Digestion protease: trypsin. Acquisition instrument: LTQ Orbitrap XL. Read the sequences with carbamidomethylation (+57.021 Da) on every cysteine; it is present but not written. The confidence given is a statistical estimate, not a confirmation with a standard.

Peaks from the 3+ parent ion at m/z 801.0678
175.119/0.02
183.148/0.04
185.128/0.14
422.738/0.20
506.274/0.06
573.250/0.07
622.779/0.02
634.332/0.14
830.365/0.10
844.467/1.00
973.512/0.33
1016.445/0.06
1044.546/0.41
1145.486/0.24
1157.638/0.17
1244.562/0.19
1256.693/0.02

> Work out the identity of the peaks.
175.119  y1 +R
506.274  y4 +TVM
634.332  y5 +Q
844.467  y7 +PI
422.738  y7++
973.512  y8 +E
1044.546  y9 +A
1157.638  y10 +L
1256.693  y11 +V
185.128  b2 +IA
830.365  b8
1016.445  b9 +W
1145.486  b10 +E
1244.562  b11 +V

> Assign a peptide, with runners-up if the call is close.
1) IAADLDACWEVLAEPIQTVMR (0.99)

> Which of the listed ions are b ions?
b2, b8, b9, b10 and b11.

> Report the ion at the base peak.
m/z 844.467 is assigned as y7, that is, the last 7 residues (PIQTVMR), charge 1+.

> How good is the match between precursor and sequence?
Referenced to the computed m/z of 801.0679, the error is -0.1 ppm.

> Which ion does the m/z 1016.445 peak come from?
m/z 1016.445 is due to b9, that is, the first 9 residues (IAADLDACW), charge 1+.